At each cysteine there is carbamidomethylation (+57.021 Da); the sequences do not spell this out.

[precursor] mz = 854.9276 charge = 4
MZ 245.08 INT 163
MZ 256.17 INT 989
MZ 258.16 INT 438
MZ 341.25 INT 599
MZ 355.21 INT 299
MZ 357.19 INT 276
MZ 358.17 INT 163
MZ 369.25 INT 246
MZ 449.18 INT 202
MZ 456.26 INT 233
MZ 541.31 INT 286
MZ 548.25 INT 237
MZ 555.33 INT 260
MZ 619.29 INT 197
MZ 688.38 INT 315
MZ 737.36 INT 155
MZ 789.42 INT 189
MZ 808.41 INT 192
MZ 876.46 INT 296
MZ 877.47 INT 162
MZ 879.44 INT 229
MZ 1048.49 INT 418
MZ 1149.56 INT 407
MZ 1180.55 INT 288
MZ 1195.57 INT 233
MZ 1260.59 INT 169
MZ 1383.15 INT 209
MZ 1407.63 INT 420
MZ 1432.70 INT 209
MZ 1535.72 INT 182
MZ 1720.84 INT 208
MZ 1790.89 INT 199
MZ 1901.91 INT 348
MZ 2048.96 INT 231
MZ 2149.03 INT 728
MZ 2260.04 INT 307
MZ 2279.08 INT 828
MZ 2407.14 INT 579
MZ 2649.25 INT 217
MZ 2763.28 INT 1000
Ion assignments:
355.21 y3 +HAK
541.31 y5 +SV
688.38 y6 +F
789.42 y7 +T
876.46 y8 +S
1048.49 y10 +GD
1149.56 y11 +T
1407.63 y13 +EE
1535.72 y14 +K
1790.89 y17 +AAL
2149.03 y20 +TEQ
2763.28 y25
256.17 b3 +VVG
369.25 b4 +I
555.33 b5 +W
1260.59 y12-H2O
1901.91 y18-NH3
2260.04 y21-H2O
341.25 a4
245.08 int DE
357.19 int GIW
456.26 int VGIW
ID: VVGIWVDELQETEQAALKEETGDSTFSVHAK
Reliability: 0.99
Monoisotopic mass: 3415.6783 Da; Error: +0.9 ppm; Explained intensity: 63%; Bonds covered: 15 of 30; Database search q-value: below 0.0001; From protein: Protein transport protein SEC31 (SMACR_06728, A0A8S8ZL78); Observed mass: 3415.681 Da; Order not shown by the fragments: V1-G3, D7-E11, T12-Q14, A15-L17, G22-D23, S27-V28, H29-K31

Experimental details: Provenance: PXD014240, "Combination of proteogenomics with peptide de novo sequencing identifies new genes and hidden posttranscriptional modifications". The sample comes from Sordaria macrospora. Conditions of this sample: strain: R19027 (wild type); genotype: wild type; genome: PRJNA391581; material: mycelium; time: 7 days; medium: BMM liquid medium; method: trypsin digestion, pH 8. Enzymatic digestion was performed using trypsin.